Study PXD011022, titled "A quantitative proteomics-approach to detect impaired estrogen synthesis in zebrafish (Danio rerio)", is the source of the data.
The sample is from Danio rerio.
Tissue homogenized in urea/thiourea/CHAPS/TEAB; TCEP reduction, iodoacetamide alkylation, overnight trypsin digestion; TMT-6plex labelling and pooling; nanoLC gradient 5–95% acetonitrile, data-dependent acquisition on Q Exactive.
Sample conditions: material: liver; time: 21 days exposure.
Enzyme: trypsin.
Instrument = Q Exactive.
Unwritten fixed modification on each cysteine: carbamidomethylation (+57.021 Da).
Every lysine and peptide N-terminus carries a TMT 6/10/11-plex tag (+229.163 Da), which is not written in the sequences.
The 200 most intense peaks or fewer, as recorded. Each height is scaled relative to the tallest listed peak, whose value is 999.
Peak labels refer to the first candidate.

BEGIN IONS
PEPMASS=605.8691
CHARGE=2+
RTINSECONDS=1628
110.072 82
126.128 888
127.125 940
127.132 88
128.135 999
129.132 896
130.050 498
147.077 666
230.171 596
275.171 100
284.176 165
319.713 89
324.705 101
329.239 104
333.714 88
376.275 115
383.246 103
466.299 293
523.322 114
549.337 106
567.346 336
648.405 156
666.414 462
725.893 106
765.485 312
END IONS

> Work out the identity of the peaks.
* 147.077 = y1 +Q
* 329.239 = b1 +V
* 466.299 = b2 +H
* 567.346 = b3 +T
* 666.414 = b4 +V
* 333.714 = b4++
* 765.485 = b5 +V
* 383.246 = b5++
* 549.337 = b3-H2O
* 648.405 = b4-H2O
* 324.705 = b4-H2O++
* 110.072 = immonium H
* 230.171 = intact tag
* 126.128 = tag reporter
* 127.125 = tag reporter
* 127.132 = tag reporter
* 128.135 = tag reporter
* 129.132 = tag reporter

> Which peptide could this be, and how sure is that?
* VHTVVISVQ (confidence 0.99)